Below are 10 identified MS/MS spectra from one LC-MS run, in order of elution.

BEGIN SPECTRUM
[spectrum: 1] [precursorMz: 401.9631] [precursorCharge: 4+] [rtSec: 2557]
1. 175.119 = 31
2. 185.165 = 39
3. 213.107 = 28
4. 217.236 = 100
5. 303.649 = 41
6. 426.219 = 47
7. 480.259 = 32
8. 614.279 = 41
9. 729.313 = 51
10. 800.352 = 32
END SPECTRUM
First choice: AGHTLIVLADGMGGHR - 0.90
Molecular formula: C68H113N23O20S
Precursor mass error: -1.2 ppm
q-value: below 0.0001
Stretches of unproven order: A1-L5, I6-L8, G11-M12, G13-H15
Marked peaks:
- 175.119: y1
- 426.219: y4
- 480.259: b5
- 614.279: y6
- 729.313: y7
- 800.352: y8

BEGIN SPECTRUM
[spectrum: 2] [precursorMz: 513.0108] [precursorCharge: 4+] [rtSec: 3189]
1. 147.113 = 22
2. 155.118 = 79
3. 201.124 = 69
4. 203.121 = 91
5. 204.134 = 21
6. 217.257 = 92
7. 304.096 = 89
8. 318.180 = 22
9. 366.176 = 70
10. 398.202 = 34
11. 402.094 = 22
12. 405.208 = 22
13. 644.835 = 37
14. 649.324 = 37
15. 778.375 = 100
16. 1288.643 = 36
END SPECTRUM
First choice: VMDGMVKPGDKIELMSNGK - 0.90
Molecular formula: C86H149N23O28S3
Precursor mass error: +1.8 ppm
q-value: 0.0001
Stretches of unproven order: V1-K7, P8-I12, L14-M15
Marked peaks:
- 147.113: y1
- 203.121: a2
- 204.134: y2
- 304.096: internal-MDG
- 318.180: y3
- 398.202: internal-KPGD
- 405.208: y4
- 644.835: y12^2+
- 649.324: y6
- 778.375: y7
- 1288.643: y12

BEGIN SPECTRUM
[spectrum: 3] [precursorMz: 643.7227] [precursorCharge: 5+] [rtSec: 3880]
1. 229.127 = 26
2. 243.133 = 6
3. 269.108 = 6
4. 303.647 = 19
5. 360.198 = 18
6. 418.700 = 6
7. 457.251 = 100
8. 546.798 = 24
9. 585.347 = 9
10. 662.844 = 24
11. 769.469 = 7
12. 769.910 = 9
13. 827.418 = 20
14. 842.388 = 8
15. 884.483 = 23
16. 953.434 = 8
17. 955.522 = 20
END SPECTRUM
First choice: EVIEAHYEKEYGIDTLTMHADAIKPGQR - 0.90
Molecular formula: C141H220N38O46S
Precursor mass error: +0.2 ppm
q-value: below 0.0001
Stretches of unproven order: E1-Y7, E8-I13, T15-L16, T17-M18, A22-I23, G26-R28
Marked peaks:
- 229.127: y4^2+
- 243.133: internal-IE
- 269.108: internal-MH
- 360.198: y3
- 457.251: y4
- 546.798: y10^2+
- 585.347: y5
- 662.844: y12^2+
- 769.469: y7
- 769.910: y14^2+
- 827.418: y15^2+
- 842.388: b7
- 884.483: y8
- 953.434: b8-18
- 955.522: y9

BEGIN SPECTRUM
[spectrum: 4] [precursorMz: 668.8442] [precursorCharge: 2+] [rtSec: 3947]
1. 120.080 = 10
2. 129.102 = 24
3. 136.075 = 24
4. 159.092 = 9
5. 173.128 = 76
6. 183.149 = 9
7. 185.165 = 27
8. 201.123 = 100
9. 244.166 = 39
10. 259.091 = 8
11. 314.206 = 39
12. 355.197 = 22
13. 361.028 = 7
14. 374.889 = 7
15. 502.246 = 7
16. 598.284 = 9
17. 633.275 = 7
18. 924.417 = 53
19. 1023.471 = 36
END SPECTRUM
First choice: SLIVGAYMEEPK - 0.90
Molecular formula: C60H97N13O19S
Precursor mass error: -0.4 ppm
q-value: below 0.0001
Stretches of unproven order: S1-L2, G5-M8, P11-K12
Marked peaks:
- 129.102: y1-18
- 136.075: Y immonium
- 173.128: a2
- 201.123: b2
- 244.166: y2
- 259.091: internal-EE
- 314.206: b3
- 355.197: y3-18
- 502.246: y4
- 924.417: y8
- 1023.471: y9

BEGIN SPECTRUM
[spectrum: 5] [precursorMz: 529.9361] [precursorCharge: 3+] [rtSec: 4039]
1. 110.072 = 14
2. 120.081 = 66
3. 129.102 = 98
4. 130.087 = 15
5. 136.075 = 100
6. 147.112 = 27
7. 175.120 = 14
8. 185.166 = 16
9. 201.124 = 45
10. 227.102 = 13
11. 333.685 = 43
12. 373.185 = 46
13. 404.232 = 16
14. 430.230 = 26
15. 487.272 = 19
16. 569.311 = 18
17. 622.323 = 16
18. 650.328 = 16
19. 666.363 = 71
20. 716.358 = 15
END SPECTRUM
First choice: KWATYTGNPFQFK - 0.90
Molecular formula: C77H106N18O19
Precursor mass error: -1.1 ppm
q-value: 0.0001
Stretches of unproven order: K1-T4, T6-N8, F10-F12
Marked peaks:
- 120.081: F immonium
- 129.102: y1-18
- 130.087: y1-17
- 136.075: Y immonium
- 147.112: y1
- 333.685: y5^2+
- 373.185: internal-PFQ
- 404.232: y3-18
- 487.272: b4
- 569.311: y4
- 650.328: b5
- 666.363: y5

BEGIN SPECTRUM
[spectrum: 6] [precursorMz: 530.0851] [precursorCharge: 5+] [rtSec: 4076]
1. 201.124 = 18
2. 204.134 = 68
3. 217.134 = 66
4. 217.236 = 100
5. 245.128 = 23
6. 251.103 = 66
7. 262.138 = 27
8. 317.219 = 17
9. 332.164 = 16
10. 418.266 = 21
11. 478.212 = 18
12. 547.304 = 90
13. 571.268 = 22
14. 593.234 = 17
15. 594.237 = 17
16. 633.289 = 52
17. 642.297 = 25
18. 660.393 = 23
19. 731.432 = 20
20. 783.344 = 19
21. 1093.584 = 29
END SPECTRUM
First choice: APFSYKFDQEVIKPQHAIETIGK - 0.90
Molecular formula: C123H188N30O35
Precursor mass error: +1.4 ppm
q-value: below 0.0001
Stretches of unproven order: A1-K13, P14-H16, G22-K23
Marked peaks:
- 201.124: y4-17^2+
- 204.134: y2
- 317.219: y3
- 418.266: y4
- 547.304: y5
- 660.393: y6
- 731.432: y7
- 1093.584: y10

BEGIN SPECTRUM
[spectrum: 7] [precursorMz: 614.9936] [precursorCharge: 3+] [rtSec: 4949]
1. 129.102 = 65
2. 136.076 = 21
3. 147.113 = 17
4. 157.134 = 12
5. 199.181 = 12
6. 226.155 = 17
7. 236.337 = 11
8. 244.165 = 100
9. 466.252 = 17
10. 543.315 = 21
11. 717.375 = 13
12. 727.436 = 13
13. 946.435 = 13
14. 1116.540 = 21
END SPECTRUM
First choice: GNDQVRFEVAIAALDPK - 0.90
Molecular formula: C81H131N23O26
Precursor mass error: -2.5 ppm
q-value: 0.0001
Stretches of unproven order: G1-E8, V9-A10, I11-A12, A13-D15
Marked peaks:
- 129.102: y1-18
- 147.113: y1
- 226.155: y2-18
- 244.165: y2
- 543.315: y5
- 727.436: y7
- 946.435: b8
- 1116.540: b10

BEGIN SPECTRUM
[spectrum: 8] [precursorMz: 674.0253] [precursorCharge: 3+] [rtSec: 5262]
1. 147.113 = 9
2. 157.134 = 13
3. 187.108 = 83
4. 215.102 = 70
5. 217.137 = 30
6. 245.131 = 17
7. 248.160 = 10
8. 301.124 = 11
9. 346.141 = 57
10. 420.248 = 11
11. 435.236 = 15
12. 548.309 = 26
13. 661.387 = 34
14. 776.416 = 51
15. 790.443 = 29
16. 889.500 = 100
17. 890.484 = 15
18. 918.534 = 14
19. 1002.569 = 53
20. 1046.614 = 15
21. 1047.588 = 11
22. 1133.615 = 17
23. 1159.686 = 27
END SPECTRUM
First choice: M(+15.99)TANAENILQKLELPYR - 0.90
Molecular formula: C88H146N24O28S
Precursor mass error: +4.0 ppm
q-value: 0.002
Stretches of unproven order: M1-I8, L12-E13, P15-R17
Marked peaks:
- 435.236: y3
- 548.309: y4
- 790.443: y6
- 918.534: y7
- 1046.614: y8
- 1159.686: y9

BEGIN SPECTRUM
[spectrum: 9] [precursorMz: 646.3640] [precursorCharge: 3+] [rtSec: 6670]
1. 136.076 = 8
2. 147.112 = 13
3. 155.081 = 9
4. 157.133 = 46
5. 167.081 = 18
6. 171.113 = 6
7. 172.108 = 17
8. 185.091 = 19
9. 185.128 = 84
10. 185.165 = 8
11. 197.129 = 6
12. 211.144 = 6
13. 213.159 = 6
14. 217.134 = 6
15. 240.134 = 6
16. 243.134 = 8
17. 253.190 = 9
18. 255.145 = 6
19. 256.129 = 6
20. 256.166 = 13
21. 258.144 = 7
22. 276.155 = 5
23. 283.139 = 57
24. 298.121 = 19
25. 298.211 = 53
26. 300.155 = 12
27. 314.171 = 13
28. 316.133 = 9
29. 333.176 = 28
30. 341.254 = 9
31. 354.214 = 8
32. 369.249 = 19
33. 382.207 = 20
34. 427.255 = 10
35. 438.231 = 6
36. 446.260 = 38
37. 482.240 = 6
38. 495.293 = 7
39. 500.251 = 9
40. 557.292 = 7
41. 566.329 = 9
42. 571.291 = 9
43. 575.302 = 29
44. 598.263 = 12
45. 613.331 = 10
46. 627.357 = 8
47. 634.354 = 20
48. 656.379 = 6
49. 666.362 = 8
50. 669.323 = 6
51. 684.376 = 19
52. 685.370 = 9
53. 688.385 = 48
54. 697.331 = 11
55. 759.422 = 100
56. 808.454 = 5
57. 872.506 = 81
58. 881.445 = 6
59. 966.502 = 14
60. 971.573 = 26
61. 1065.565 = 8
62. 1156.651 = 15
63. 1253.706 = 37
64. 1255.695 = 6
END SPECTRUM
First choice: LALAPSMPGQVIALELGEK - 0.99
Molecular formula: C87H149N21O26S
Precursor mass error: -0.1 ppm
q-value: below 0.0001
Stretches of unproven order: L1-A2, P5-M7, G9-Q10
Marked peaks:
- 147.112: y1
- 155.081: internal-PG
- 157.133: a2
- 167.081: internal-PS-18
- 171.113: internal-LG
- 185.091: internal-PS
- 185.128: b2
- 185.165: internal-VI-28
- 213.159: internal-VI
- 243.134: internal-LE
- 256.129: internal-APS
- 256.166: internal-ALA
- 258.144: y2-18
- 276.155: y2
- 283.139: internal-PGQ
- 298.121: internal-PSM-18
- 298.211: b3
- 300.155: internal-ELG
- 314.171: internal-ALE
- 316.133: internal-PSM
- 333.176: y3
- 341.254: a4
- 369.249: b4
- 382.207: internal-PGQV
- 427.255: internal-IALE
- 446.260: y4
- 495.293: internal-PGQVI
- 557.292: y5-18
- 566.329: internal-PGQVIA
- 575.302: y5
- 598.263: internal-PSMPGQ
- 627.357: y12^2+
- 656.379: a7
- 666.362: b7-18
- 684.376: b7
- 688.385: y6
- 759.422: y7
- 872.506: y8
- 966.502: b10
- 971.573: y9
- 1065.565: b11
- 1156.651: y11
- 1253.706: y12

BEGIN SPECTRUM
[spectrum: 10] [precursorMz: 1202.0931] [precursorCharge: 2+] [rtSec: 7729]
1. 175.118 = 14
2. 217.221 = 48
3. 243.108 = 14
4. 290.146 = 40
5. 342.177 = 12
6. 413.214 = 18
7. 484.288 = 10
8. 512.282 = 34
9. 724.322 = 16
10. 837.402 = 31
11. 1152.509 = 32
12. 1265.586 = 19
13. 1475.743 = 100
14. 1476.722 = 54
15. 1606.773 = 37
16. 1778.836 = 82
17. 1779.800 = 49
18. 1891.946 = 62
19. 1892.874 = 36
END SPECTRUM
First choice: AVQNVLGDMPIIAEDLGYVDDR - 0.99
Molecular formula: C104H167N27O36S
Precursor mass error: -3.0 ppm
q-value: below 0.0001
Stretches of unproven order: A1-N4, G7-D8, P10-I11, A13-D15, G17-D20
Marked peaks:
- 175.118: y1
- 243.108: internal-QN
- 290.146: y2
- 342.177: internal-VQN
- 413.214: b4
- 484.288: a5
- 512.282: b5
- 724.322: y6
- 837.402: y7
- 1152.509: y10
- 1265.586: y11
- 1475.743: y13
- 1606.773: y14
- 1778.836: y16
- 1891.946: y17

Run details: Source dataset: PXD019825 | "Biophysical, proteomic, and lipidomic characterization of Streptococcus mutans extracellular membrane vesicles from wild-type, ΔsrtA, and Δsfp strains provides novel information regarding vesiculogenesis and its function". The biological source of the sample is Streptococcus mutans serotype C. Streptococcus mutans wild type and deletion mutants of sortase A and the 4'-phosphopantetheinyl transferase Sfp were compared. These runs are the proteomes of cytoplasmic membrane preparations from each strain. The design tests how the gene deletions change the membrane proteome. Experimental condition: material: cytoplasmic membrane; medium: Terleckyj defined medium; genotype: sfp deletion. enzyme=trypsin. Data were collected on Q Exactive HF.